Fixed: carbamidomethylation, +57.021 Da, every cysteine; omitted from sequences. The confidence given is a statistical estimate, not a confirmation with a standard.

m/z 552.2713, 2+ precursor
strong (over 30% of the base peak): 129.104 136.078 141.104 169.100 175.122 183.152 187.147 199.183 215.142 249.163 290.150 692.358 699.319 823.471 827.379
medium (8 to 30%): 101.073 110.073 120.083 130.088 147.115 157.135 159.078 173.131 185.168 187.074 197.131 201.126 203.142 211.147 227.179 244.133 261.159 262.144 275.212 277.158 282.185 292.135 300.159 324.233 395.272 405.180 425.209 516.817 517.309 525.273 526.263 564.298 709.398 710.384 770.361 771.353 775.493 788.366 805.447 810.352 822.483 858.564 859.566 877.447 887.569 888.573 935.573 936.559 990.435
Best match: LYQFFDDR
Estimated probability: 0.99
Molecular formula: C52H70N12O15
Calculated mass: 1102.5084 Da
Precursor mass error: +17.8 ppm
Intensity explained: 31%
Backbone bonds with an ion: 6 of 7
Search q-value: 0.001
Protein's organism: Brochothrix thermosphacta
Order taken from the database: none
Peak labels: 101.073: immonium Q; 120.083: immonium F; 136.078: immonium Y; 175.122: y1; 249.163: a2; 277.158: b2; 290.150: y2; 405.180: y3; 699.319: y5; 810.352: y6-NH3; 827.379: y6; 990.435: y7

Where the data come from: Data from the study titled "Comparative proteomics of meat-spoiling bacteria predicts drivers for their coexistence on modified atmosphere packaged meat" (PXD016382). The sample: material: bacterial cells; medium: meat simulation medium; time: exponential growth phase. The proteins had been digested by trypsin. These are HCD spectra acquired on Q Exactive HF-X.